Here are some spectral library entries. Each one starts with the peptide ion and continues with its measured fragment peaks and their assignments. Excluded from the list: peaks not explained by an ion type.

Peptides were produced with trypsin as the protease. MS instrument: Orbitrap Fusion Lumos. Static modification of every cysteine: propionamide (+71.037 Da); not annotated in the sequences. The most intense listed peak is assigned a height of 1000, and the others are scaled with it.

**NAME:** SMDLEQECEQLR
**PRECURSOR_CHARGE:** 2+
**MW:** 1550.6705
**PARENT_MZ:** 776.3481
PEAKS
* (334.1076,1000) b3
* (976.4510,967) y7
* (1105.4934,876) y8
* (848.3946,516) y6
* (191.0853,513) a2
* (1333.6016,469) y10
* (719.3527,452) y5
* (219.0803,359) b2
* (1218.5811,281) y9
* (959.4312,244) y7-NH3
* (201.1235,216) int DL-CO
* (175.1194,178) y1
* (1088.4706,163) y8-NH3
* (416.2642,162) y3
* (1087.4800,157) y8-H2O
* (288.2035,135) y2
* (247.0762,108) int MD
* (958.4424,101) y7-H2O
* (229.1192,99) int DL
* (243.1348,73) int LE
* (479.7277,63) y7-H2O^2
* (316.0941,56) b3-H2O
$$$$
Confidence: 99%

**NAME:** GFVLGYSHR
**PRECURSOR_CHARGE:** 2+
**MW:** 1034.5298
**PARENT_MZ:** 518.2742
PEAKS
* (619.2969,1000) y5
* (732.3809,867) y6
* (205.0978,532) b2
* (177.1028,405) a2
* (304.1668,335) b3
* (831.4496,235) y7
* (562.2751,169) y4
* (175.1193,128) y1
* (399.2127,116) y3
* (120.0810,103) imm. F
* (366.6945,102) y6^2
* (715.3519,64) y6-NH3
* (602.2704,58) y5-NH3
$$$$
Confidence: 99%